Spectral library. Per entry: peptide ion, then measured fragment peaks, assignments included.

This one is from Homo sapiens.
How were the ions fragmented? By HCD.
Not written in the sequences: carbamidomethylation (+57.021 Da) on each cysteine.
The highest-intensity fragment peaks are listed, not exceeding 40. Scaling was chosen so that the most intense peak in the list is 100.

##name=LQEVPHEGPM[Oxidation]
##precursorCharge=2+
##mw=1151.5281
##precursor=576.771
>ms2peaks
129.102: 7
131.118: 35
185.165: 23
208.097: 9
213.159: 8
225.123: 26 <b2-NH3>
235.118: 15 <internal PH>
239.095: 12
242.150: 60 <b2>
258.108: 6 <internal QE>
263.106: 12 <y2>
284.009: 8
285.009: 15
299.061: 12
320.125: 8 <y3>
355.069: 89
357.175: 5 <internal QEV>
364.160: 12 <internal PHE>
371.192: 32 <b3>
421.181: 6 <internal PHEG>
431.158: 9 <y4-H2O>
449.169: 7 <y4>
511.222: 21 <y9-H2O^2>
574.260: 7
586.228: 14 <y5>
592.271: 10
619.282: 23 <y6-CH4SO>
665.271: 9 <y6-H2O>
683.281: 100 <y6>
687.029: 10
687.360: 6
738.373: 5
782.346: 20 <y7>
825.405: 6
829.385: 8
847.389: 11 <y8-CH4SO>
893.378: 18 <y8-H2O>
911.391: 54 <y8>
939.452: 26
1022.425: 14 <y9-NH3>
Estimated confidence: confident

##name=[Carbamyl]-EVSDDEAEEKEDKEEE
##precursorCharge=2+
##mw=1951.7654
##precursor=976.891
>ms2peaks
102.055: 24 <imm(E)>
129.102: 27
130.086: 17
145.061: 19 <a1>
147.077: 12
147.113: 24
173.056: 100 <b1>
201.124: 13
209.856: 12
241.082: 16
245.077: 15 <internal DE>
258.145: 23 <internal EK>
272.124: 32 <b2>
276.155: 23
318.093: 18 <internal SDD>
387.187: 16 <internal EEK>
417.162: 16 <internal VSDD>
447.136: 12 <internal SDDE>
470.145: 42
534.241: 18 <y4>
546.205: 11
649.268: 18 <y5>
740.802: 12
760.300: 12 <y6-H2O>
778.310: 21 <y6>
841.332: 23 <y14^2>
890.868: 13 <y15^2>
891.369: 23 <y15^2 M+1>
906.405: 23 <y7>
946.885: 11
955.387: 14
955.888: 23
968.378: 13 <precursor-NH3^2>
968.879: 27 <precursor-NH3^2 M+1>
1035.449: 28 <y8>
1164.492: 20 <y9>
1235.527: 21 <y10>
1364.568: 12 <y11>
1479.596: 11 <y12>
1681.658: 16 <y14>
Estimated confidence: confident